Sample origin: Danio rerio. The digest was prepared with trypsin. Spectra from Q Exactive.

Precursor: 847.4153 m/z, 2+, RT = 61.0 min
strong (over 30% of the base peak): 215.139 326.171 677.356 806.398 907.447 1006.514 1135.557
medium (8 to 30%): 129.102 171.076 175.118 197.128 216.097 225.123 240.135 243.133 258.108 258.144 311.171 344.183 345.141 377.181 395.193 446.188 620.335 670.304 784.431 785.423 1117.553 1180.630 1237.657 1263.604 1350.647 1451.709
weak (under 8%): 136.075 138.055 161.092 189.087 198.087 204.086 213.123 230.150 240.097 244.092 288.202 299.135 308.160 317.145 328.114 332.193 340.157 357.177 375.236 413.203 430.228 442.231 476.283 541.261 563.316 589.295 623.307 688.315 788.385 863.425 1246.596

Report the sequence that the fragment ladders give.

In neutral form, the 2+ precursor at m/z 847.4153 has a mass of 1692.816 Da.

y series read C-terminus first; origin at water plus a proton (19.018):
y1 175.118: +156.100 = R
y2 288.202: +113.084 = L/I
y3 375.236: +87.034 = S
y4 476.283: +101.047 = T
y5 563.316: +87.033 = S
y6 620.335: +57.019 = G
y7 677.356: +57.021 = G
y8 806.398: +129.042 = E
y9 907.447: +101.049 = T
y10 1006.514: +99.067 = V
y11 1135.557: +129.043 = E
y12 1263.604: +128.047 = Q
y13 1350.647: +87.043 = S
Last y -> MH+ (whole peptide): 343.18 = residues left unassigned

b series, read from the N-terminus, starting from a proton (1.007):
b2 243.133: +242.126 = tentatively E + L/I, or K + N, order unknown
b3 344.183: +101.050 = T
b? 688.315: +344.132 = residues left unassigned

That gives [gap 242.126]TSQEVTEGGSTSLR; these steps do not settle the rest. I and L are not distinguished.

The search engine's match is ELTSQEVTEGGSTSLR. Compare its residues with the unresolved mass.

EL accounts for the 242.126 gap (calc. 242.127).
Total: 1692.817 Da calculated, 1692.816 Da from the precursor.

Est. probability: 99%
Fragment annotation: int TS-28 (161.092) | int TS-18 (171.076) | y1 (175.118) | int TS (189.087) | int SQ-18 (198.087) | a2 (215.139) | int SQ (216.097) | b2-18 (225.123) | int QE-18 (240.097) | b2 (243.133) | int EGG (244.092) | int QE (258.108) | y2 (288.202) | int TSQ-18 (299.135) | int TSQ (317.145) | b3-18 (326.171) | b3 (344.183) | int SQE (345.141) | int QEV (357.177) | y3 (375.236) | y8-17^2 (395.193) | b4-18 (413.203) | int LTSQ (430.228) | int TSQE (446.188) | y4 (476.283) | b5-18 (541.261) | y5 (563.316) | y6 (620.335) | y12-18^2 (623.307) | b6-18 (670.304) | y7 (677.356) | b6 (688.315) | y8-18 (788.385) | y8 (806.398) | y9 (907.447) | y10 (1006.514) | y11-18 (1117.553) | y11 (1135.557) | y12-17 (1246.596) | y12 (1263.604) | y13 (1350.647)